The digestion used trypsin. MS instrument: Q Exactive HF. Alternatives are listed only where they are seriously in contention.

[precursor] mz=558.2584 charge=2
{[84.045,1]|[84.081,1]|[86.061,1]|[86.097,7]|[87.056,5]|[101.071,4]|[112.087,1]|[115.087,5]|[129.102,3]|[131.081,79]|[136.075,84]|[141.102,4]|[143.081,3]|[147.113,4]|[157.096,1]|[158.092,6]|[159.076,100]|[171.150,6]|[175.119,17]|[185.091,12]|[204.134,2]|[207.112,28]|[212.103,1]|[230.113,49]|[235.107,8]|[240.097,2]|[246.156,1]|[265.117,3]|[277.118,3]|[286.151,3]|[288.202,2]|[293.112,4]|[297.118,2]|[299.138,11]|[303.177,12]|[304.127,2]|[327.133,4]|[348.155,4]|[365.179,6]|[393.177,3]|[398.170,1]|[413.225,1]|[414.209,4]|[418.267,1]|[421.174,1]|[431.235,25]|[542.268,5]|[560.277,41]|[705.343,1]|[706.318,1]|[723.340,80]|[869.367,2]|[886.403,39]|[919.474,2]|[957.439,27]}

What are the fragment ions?
175.119 (y1+), 246.156 (y2+), 303.177 (y3+), 431.235 (y4+), 560.277 (y5+), 723.340 (y6+), 886.403 (y7+), 957.439 (y8+), 159.076 (b2+), 230.113 (b3+), 393.177 (b4+), 158.092 (y1-NH3+), 286.151 (y3-NH3+), 413.225 (y4-H2O+), 414.209 (y4-NH3+), 542.268 (y5-H2O+), 706.318 (y6-NH3+), 212.103 (b3-H2O+), 131.081 (a2+), 365.179 (a4+), 115.087 (internal AA-CO), 143.081 (internal AA), 207.112 (internal AY-CO), 235.107 (internal AY), 265.117 (internal YE-CO), 293.112 (internal YE), 299.138 (internal YY-CO), 327.133 (internal YY), 398.170 (internal AYY), 421.174 (internal YEQ), 84.045 (E-H2O immonium), 101.071 (Q immonium), 112.087 (R-NH3 immonium), 136.075 (Y immonium)

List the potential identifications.
SAAYYEQGAR
Certainty: very strong

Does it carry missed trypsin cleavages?
Count: 0.

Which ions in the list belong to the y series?
y1, y2, y3, y4, y5, y6, y7 and y8.